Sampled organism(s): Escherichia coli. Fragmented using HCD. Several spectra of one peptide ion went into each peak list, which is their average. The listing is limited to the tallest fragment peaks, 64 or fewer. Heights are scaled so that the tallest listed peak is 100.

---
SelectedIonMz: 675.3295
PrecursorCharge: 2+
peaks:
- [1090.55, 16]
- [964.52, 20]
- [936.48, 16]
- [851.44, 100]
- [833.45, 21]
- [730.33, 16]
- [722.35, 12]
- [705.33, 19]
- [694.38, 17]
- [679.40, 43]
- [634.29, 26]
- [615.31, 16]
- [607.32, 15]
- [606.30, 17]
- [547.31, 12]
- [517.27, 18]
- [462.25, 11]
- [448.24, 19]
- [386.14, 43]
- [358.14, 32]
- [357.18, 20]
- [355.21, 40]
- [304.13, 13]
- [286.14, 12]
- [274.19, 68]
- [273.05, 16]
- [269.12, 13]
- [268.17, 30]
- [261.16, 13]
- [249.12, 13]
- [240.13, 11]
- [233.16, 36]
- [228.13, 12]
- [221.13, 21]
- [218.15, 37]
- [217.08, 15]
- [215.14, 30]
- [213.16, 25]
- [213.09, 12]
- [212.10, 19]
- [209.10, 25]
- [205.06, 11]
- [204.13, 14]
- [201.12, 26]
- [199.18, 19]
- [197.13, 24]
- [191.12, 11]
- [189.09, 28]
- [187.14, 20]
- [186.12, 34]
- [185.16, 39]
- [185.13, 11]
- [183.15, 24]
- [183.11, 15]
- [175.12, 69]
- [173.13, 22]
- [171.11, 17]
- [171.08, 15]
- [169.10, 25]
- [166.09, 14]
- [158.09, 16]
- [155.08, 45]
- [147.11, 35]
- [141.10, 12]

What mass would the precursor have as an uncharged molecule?
Neutral mass = 2 × (m/z − 1.00728) = 1348.644 Da.

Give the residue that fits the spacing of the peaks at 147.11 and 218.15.
A residue mass of 71.04, that of alanine (A), matches the observed gap of 71.04.

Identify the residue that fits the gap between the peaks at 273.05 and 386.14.
With a residue mass of 113.08, leucine or isoleucine (L/I) matches the gap of 113.09.

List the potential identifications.
1) C(pyrocam)EIIGN(deam)GGPLHAK (0.99)

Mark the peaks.
147.11 y1 | 201.12 y2-NH3 | 212.10 internal GGP | 218.15 y2 | 268.17 internal GPL | 273.05 b2 | 286.14 internal IGN(deam) | 355.21 y3 | 358.14 a3 | 386.14 b3 | 851.44 y9 | 964.52 y10

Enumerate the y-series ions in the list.
y1, y2, y3, y9 and y10.

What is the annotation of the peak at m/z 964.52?
That peak, m/z 964.52, is y10: the last 10 residues (IGNGGPLHAK), charge 1+.

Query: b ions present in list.
b2 and b3.